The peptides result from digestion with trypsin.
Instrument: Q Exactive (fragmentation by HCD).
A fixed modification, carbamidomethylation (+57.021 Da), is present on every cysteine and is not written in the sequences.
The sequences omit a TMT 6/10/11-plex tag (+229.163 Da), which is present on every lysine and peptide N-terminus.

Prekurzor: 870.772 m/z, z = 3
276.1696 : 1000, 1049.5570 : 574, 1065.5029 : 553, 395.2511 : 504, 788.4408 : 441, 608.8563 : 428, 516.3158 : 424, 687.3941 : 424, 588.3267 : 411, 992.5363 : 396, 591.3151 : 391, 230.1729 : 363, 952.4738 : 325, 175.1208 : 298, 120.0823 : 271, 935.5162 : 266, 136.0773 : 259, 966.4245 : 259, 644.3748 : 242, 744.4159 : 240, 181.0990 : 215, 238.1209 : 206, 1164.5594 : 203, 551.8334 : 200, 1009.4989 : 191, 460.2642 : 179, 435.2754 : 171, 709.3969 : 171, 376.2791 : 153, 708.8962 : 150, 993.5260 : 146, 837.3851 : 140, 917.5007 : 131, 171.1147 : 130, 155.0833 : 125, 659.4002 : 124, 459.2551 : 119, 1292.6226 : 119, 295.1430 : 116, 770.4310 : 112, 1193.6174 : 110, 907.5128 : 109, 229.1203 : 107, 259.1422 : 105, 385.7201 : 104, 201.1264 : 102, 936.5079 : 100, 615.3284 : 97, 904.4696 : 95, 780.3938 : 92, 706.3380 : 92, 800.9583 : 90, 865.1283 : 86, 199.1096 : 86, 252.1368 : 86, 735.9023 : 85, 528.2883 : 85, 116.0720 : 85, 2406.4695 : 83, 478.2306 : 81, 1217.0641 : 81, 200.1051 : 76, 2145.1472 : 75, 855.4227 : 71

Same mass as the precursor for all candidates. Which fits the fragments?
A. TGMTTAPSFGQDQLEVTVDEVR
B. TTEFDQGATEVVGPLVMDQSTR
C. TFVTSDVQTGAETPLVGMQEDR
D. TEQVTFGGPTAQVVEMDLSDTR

D, namely TEQVTFGGPTAQVVEMDLSDTR. Ion types: b and y; matched: 1 for A, 2 for B, 1 for C and 17 for D.

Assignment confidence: 90%
Peak annotations: y1 = 175.1208; y2 = 276.1696; y4 = 478.2306; y5 = 591.3151; y6 = 706.3380; y7 = 837.3851; y8 = 966.4245; y9 = 1065.5029; y10 = 1164.5594; y11 = 1292.6226; b2 = 460.2642; b3 = 588.3267; b4 = 687.3941; b5 = 788.4408; b6 = 935.5162; b7 = 992.5363; b8 = 1049.5570; y2-NH3 = 259.1422; b5-H2O = 770.4310; b6-H2O = 917.5007; a4 = 659.4002; a6 = 907.5128; int. GP = 155.0833; int. PT-CO = 171.1147; int. PT-H2O = 181.0990; int. PT = 199.1096; int. AQ = 200.1051; int. VT = 201.1264; int. VE = 229.1203; immonium F = 120.0823; tag ion = 230.1729